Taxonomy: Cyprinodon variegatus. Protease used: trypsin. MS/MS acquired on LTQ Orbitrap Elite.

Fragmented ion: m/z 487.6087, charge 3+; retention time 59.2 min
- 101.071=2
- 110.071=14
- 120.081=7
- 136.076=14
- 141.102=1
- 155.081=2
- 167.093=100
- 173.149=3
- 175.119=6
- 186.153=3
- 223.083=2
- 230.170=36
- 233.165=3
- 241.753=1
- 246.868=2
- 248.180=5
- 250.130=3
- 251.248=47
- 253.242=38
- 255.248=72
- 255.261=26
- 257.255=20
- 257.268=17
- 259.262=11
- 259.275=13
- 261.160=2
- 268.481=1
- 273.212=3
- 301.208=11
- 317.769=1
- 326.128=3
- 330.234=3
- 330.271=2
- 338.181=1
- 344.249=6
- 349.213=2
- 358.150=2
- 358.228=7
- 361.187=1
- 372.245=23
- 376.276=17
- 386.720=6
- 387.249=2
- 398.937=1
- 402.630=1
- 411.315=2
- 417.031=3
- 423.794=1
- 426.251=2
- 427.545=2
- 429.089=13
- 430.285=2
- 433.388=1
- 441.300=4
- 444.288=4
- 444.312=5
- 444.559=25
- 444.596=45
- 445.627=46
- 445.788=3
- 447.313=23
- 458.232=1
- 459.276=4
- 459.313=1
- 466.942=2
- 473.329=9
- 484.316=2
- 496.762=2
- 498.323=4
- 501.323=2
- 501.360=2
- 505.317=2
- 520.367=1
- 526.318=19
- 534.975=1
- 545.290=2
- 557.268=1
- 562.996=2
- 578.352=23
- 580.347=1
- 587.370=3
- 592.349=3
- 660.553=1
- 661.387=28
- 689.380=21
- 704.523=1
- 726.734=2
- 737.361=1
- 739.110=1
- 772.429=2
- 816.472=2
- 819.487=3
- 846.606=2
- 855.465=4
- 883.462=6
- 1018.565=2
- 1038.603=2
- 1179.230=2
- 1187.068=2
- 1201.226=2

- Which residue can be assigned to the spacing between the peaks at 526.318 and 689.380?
  The difference is 163.062, which corresponds to tyrosine (Y), residue mass 163.063.

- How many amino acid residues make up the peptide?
  The peptide has 9 residues.

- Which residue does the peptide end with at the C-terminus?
  That is lysine (K).

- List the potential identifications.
  [TMT6plex]-AAPGYH[Carbamidomethyl]MAK[TMT6plex] - 0.90

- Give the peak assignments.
  y_1: 376.276
y_2: 447.313
y_3: 578.352
y_4: 772.429
y_4^2: 386.720
y_6^2: 496.762
y_7^2: 545.290
b_1: 301.208
b_2: 372.245
b_4: 526.318
b_5: 689.380
b_6: 883.462
y_2-NH3: 430.285
a_1: 273.212
a_2: 344.249
a_3: 441.300
a_4: 498.323
a_5: 661.387
a_6: 855.465
H immonium: 110.071
Y immonium: 136.076
tag ion: 230.170

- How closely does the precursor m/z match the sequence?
  Since the calculated m/z is 487.6077, the error works out to +2.1 ppm.